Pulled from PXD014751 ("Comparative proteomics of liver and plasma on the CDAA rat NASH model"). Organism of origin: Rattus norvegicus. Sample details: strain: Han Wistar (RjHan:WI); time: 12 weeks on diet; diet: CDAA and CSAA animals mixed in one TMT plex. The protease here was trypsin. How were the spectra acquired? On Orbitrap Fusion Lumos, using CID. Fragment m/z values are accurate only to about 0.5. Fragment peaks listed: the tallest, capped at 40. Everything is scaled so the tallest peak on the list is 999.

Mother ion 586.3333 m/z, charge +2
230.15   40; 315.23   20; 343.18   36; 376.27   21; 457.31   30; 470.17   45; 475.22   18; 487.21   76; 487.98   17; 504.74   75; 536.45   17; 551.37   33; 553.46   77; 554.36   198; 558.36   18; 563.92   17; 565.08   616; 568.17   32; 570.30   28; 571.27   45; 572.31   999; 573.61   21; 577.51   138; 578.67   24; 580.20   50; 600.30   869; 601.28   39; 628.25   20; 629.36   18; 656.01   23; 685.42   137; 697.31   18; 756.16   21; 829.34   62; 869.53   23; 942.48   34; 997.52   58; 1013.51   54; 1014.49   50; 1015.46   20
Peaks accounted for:
y4	487.21
y5 +L	600.30
y7 +ND	829.34
b1 +(tmt)-L	343.18
b2 +N	457.31
b3 +D	572.31
b4 +L	685.42
b6 +PS	869.53
b7 +Q	997.52
y4-NH3	470.17
y6-H2O	697.31
b3-H2O	554.36
a1	315.23
precursor-H2O^2+	577.51
y5 13C	601.28
Best hit: (tmt)-LNDLPSQR (confidence 99%)
Modifications: a TMT 6/10/11-plex tag on the N-terminus
Molecular formula: C47[13C]4H87N14[15N]O16
Calculated monoisotopic mass: 1170.6560 Da
Explained intensity: 66%
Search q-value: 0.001
Termini: one end was not made by the enzyme